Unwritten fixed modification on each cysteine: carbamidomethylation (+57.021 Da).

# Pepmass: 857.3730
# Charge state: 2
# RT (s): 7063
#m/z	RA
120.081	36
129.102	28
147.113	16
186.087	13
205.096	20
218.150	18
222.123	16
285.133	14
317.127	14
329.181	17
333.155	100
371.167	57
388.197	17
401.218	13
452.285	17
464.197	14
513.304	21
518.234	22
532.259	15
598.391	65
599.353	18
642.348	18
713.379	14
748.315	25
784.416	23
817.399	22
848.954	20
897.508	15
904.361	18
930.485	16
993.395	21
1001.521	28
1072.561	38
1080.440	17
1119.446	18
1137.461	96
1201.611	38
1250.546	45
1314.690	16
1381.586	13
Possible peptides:
  FGQMLGSNMTEFHSQ (prob. 0.99)
Monoisotopic mass: 1712.7287 Da
Intensity explained: 45%
Protein: Cytoplasmic dynein 1 heavy chain 1 (DYNC1H1, Q14204)
Location: 1131-1145
Order not fixed by the main ion series: F1-G2, S7-E11, H13-Q15
Fragment assignments:
* 120.081 = imm F
* 186.087 = internal GQ
* 205.096 = b2
* 285.133 = internal FH
* 317.127 = internal GQM
* 333.155 = b3
* 371.167 = y3
* 464.197 = b4
* 518.234 = y4
* 1080.440 = y9
* 1119.446 = y10-H2O
* 1137.461 = y10
* 1250.546 = y11
* 1381.586 = y12
Probably co-isolated: KAEALEAAIENLNEAK [z=2] - y1 147.113, y2 218.150, b3 329.181, b5 513.304, b6 642.348, b7 713.379, b8 784.416, y7 817.399, b9 897.508, y8 930.485, y9 1001.521, y10 1072.561, y11 1201.611, y12 1314.690

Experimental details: Sample: Homo sapiens. The sample: strain: K562; treatment: none (nuclear proteome); extract: nuclear extract, FASP digest; method: label-free, SAX fractionation; fraction: SAX pH 6. Fragmentation was carried out by HCD.